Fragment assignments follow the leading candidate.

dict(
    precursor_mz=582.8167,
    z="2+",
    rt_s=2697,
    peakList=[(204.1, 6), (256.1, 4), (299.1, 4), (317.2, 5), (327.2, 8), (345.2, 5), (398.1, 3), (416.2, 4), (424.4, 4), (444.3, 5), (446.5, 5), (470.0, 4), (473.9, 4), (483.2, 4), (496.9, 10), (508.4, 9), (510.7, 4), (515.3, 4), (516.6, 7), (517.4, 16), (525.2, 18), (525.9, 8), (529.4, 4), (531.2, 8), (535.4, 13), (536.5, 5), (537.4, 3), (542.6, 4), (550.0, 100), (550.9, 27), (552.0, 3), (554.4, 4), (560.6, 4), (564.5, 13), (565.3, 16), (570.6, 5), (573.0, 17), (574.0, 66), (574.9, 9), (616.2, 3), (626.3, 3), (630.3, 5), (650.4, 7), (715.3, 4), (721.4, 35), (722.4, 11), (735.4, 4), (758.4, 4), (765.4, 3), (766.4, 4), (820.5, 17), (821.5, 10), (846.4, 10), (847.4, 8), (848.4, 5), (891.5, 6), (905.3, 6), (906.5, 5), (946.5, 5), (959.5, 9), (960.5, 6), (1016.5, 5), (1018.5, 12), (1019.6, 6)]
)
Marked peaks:
| m/z | ion |
|---|---|
| 535.4 | y4+ |
| 650.4 | y5+ +D |
| 721.4 | y6+ +A |
| 820.5 | y7+ +V |
| 891.5 | y8+ +A |
| 496.9 | y9++ +T |
| 525.2 | y10++ +G |
| 345.2 | b4+ |
| 444.3 | b5+ +V |
| 515.3 | b6+ +A |
| 630.3 | b7+ +D |
| 758.4 | b8+ +K |
| 1018.5 | b10+ +FI |
| 517.4 | y4-H2O+ |
| 256.1 | b3-H2O+ |
| 327.2 | b4-H2O+ |
| 317.2 | a4+ |
| 416.2 | a5+ |
| 574.0 | precursor-H2O++ |
| 536.5 | y4+ isotope |
| 722.4 | y6+ isotope |
| 821.5 | y7+ isotope |
| 1019.6 | b10+ isotope |
Rank 1: N(+0.98)GTAVADKFIK
Certainty: 0.99
Monoisotopic mass: 1163.6186 Da; Intensity explained: 43%; Bond coverage: 9 of 10; Precursor neutral mass: 1163.619 Da

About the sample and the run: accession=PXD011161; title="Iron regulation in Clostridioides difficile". Species: Clostridioides difficile 050-P50-2011. Sample details: material: cells (cytoplasmic proteome); genotype: wild type; treatment: low iron; dose: 0.2 µM iron; time: exponential growth phase; medium: Clostridium difficile minimal medium (CDMM). The proteins had been digested by trypsin. MS/MS on LTQ Orbitrap Elite, fragmentation by CID. Fragments were measured at unit resolution, so match them within 0.5 m/z.